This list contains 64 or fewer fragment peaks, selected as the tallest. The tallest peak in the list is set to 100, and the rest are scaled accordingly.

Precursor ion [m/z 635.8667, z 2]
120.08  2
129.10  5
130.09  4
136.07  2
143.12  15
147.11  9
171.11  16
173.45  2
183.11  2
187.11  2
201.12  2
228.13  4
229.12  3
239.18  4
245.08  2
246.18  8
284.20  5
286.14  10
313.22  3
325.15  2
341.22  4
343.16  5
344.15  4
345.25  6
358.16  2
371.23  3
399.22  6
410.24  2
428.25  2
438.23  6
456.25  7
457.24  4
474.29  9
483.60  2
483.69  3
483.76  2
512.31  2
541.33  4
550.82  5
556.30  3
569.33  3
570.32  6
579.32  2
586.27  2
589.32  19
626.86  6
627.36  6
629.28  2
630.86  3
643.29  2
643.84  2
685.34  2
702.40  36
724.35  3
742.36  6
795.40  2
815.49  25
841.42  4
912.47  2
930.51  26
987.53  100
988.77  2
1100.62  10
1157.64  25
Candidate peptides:
1) LGIGDLLDEVVK, 99%
Chemical formula: C57H99N13O19
Calculated monoisotopic mass: 1269.7180 Da
Error: +0.7 ppm
Bonds covered: 11 of 11
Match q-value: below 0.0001
Neutral mass: 1269.719 Da
Identified fragments: 129.10: y1-H2O; 130.09: y1-NH3; 143.12: a2; 147.11: y1; 171.11: b2; 201.12: internal DL-CO; 228.13: internal GIG; 229.12: internal DL; 245.08: internal DE; 246.18: y2; 284.20: b3; 286.14: internal IGD; 313.22: a4; 341.22: b4; 343.16: internal GIGD; 344.15: internal DEV; 345.25: y3; 358.16: internal LDE; 399.22: internal IGDL; 428.25: a5; 438.23: b5-H2O; 456.25: b5; 474.29: y4; 550.82: y10 2+; 570.32: y11-H2O 2+; 579.32: y11 2+; 589.32: y5; 626.86: precursor-H2O 2+; 627.36: precursor-H2O 2+ M+1; 702.40: y6; 815.49: y7; 930.51: y8; 987.53: y9; 1100.62: y10; 1157.64: y11

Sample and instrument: The sample: material: cell lysate; treatment: vehicle (DMSO); time: 4 h. Protease used: trypsin. The mass spectrometer used for acquisition was Orbitrap Fusion.